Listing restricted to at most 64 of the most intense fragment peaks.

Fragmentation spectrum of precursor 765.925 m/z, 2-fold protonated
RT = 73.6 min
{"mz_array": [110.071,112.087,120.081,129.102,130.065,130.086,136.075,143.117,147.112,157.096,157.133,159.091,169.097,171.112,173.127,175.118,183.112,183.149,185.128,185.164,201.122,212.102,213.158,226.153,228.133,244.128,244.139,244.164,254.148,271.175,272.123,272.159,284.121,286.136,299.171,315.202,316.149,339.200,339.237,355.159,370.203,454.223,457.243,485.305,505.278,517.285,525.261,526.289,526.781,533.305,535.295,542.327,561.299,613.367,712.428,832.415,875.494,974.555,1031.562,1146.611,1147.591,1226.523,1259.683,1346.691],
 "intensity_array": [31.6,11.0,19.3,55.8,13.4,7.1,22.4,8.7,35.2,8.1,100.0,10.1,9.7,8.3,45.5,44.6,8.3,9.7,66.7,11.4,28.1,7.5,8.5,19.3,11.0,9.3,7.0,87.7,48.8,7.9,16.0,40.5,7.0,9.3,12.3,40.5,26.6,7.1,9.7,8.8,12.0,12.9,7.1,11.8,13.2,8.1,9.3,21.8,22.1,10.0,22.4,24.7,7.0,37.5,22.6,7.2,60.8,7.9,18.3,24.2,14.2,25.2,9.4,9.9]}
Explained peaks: 147.11 [y1 +K]; 244.16 [y2 +P]; 315.20 [y3 +A]; 485.31 [y5 +GI]; 542.33 [y6 +G]; 613.37 [y7 +A]; 712.43 [y8 +V]; 875.49 [y9 +Y]; 974.56 [y10 +V]; 1146.61 [y12 +DG]; 1259.68 [y13 +L]; 185.13 [b2 +AL]; 272.16 [b3 +S]; 129.10 [y1-H2O]; 130.09 [y1-NH3]; 226.15 [y2-H2O]; 254.15 [b3-H2O]; 157.13 [a2]; 143.12 [int VA-CO]; 157.10 [int GV]; 169.10 [int AP]; 171.11 [int VA]; 173.13 [int LS-CO]; 183.11 [int LS-H2O]; 201.12 [int LS]; 228.13 [int VAG]; 272.12 [int DGV]; 286.14 [int LDG]; 299.17 [int AGGI]; 316.15 [int SLD]; 339.20 [int GIAP]; 136.08 [immonium Y]
Sequences that fit: {"ALSLDGVYVAGGIAPK": "confident"}
PTMs: none; Formula: C70H115N17O21; Theoretical neutral mass: 1529.8453 Da; Bond coverage: 12 of 15; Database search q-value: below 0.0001; From protein: Glucokinase (glk, A0A0K2G7X1); Protein positions: 284-299; Protein's organism: Nitrospira moscoviensis; Measured neutral mass: 1529.835 Da

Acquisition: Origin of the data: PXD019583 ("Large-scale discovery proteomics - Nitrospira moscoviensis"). Species of origin: Nitrospira moscoviensis. Experimental condition: run type: fraction series; strain: M-1; genome: NZ_CP011801.1; material: cells; medium: NOB mineral salts medium with nitrite; setting: membrane bioreactor, steady state; extract: soluble protein fraction, high pH reversed-phase fractionated; fraction: high pH fraction 6. Proteolytic enzyme: trypsin. Measurements were performed with Q Exactive as the instrument.